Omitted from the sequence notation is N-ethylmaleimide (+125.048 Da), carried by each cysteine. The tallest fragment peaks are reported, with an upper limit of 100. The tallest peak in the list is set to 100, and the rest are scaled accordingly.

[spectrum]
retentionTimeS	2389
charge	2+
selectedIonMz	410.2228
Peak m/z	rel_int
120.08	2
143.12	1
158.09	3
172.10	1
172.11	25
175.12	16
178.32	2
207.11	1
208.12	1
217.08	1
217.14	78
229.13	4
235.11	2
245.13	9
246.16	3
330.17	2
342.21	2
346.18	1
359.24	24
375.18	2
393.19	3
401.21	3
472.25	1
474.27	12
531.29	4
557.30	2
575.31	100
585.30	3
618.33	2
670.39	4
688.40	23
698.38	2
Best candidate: MITDLAR 99%
Mods: none
Formula: C34H62N10O11S
Mass error: -1.2 ppm
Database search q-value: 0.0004
Precursor neutral mass: 818.431 Da
Order taken from the database: none
Fragment assignments: y1 +R at 175.12 | y2 +A at 246.16 | y3 +L at 359.24 | y4 +D at 474.27 | y5 +T at 575.31 | y6 +I at 688.40 | b2 +MI at 245.13 | b3 +T at 346.18 | y1-NH3 at 158.09 | y2-NH3 at 229.13 | y3-NH3 at 342.21 | y5-H2O at 557.30 | y6-H2O at 670.39 | a2 at 217.14 | precursor-H2O++ at 401.21 | int TD at 217.08 | int ITD at 330.17

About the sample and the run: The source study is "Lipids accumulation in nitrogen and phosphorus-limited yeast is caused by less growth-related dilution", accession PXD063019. The study's record names Yarrowia lipolytica and Rhodotorula toruloides. Recorded for this sample: strain: IFO0880; material: cells; method: label-free data-dependent acquisition, Orbitrap Fusion Lumos. Digestion: trypsin. The experiment used HCD for fragmentation.